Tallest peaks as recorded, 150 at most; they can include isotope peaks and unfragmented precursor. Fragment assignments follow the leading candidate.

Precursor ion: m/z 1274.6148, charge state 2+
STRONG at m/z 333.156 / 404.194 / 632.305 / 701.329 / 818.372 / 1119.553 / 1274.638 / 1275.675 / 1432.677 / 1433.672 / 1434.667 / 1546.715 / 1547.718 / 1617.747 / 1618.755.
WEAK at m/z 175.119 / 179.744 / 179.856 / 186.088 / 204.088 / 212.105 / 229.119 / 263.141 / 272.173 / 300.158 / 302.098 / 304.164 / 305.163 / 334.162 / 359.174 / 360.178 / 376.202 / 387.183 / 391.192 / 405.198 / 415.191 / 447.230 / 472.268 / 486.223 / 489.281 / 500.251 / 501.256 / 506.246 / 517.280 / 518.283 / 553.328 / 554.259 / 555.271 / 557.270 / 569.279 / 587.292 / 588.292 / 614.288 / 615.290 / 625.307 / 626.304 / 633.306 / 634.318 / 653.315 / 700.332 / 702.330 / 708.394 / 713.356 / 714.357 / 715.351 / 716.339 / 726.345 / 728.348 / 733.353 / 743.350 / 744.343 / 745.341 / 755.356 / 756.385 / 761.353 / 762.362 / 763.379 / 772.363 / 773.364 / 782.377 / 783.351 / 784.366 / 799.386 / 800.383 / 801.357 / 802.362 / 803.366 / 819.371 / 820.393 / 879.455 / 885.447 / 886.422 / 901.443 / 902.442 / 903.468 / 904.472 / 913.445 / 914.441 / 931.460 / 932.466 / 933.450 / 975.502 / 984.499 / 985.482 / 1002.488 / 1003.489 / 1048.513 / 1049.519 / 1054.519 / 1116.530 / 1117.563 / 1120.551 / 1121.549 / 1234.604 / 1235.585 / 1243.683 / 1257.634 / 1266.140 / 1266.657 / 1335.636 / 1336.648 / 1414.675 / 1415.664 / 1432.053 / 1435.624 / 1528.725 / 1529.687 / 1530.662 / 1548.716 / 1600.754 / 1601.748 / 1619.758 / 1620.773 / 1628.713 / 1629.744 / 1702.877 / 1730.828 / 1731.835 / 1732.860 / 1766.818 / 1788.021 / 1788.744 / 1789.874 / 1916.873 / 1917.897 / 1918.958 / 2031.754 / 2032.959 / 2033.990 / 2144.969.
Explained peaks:
1432.677 → y12
1433.672 → y12 iso1
1617.747 → y14
404.194 → b4
1618.755 → y14 iso1
1546.715 → y13
701.329 → y5
1547.718 → y13 iso1
818.372 → b8
333.156 → b3
1119.553 → y9
632.305 → b6
1434.667 → y12 iso2
1619.758 → y14 iso2
186.088 → b2
901.443 → y7
800.383 → y6
554.259 → y4
931.460 → b9
702.330 → y5 iso1
1548.716 → y13 iso2
1120.551 → y9 iso1
517.280 → b5
819.371 → b8 iso1
1048.513 → y8
405.198 → b4 iso1
1002.488 → b10
391.192 → y3
761.353 → b7
1916.873 → y17
633.306 → b6 iso1
175.119 → y1
1730.828 → y15
902.442 → y7 iso1
1731.835 → y15 iso1
1049.519 → y8 iso1
932.466 → b9 iso1
614.288 → b6-18
1414.675 → y12-18
1529.687 → y13-17
762.362 → b7 iso1
334.162 → b3 iso1
885.447 → y16-18^2+
1335.636 → y11
1116.530 → b11
212.105 → int. NP
1003.489 → b10 iso1
743.350 → b7-18
305.163 → a3
1600.754 → y14-17
489.281 → a5
1620.773 → y14 iso3
1121.549 → y9 iso2
913.445 → b9-18
300.158 → int. ALD
1336.648 → y11 iso1
1629.744 → b16-18
782.377 → y6-18
1601.748 → y14-17 iso1
302.098 → int. DEG
518.283 → b5 iso1
1528.725 → y13-18
984.499 → b10-18
733.353 → a7
229.119 → int. LD
376.202 → a4
304.164 → y2
Assignment: [+57.0215]-AGFALDEGIANPTDAFTVFYSER (likely)
Observed mass: 2547.215 Da

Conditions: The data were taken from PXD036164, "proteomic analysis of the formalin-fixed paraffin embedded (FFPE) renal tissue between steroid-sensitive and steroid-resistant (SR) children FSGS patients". This sample is of Homo sapiens origin. Experimental condition: material: kidney biopsy, formalin-fixed paraffin-embedded; clinical group: focal segmental glomerulosclerosis (children). The proteins had been digested by trypsin. Instrument = Q Exactive HF; fragmentation = HCD.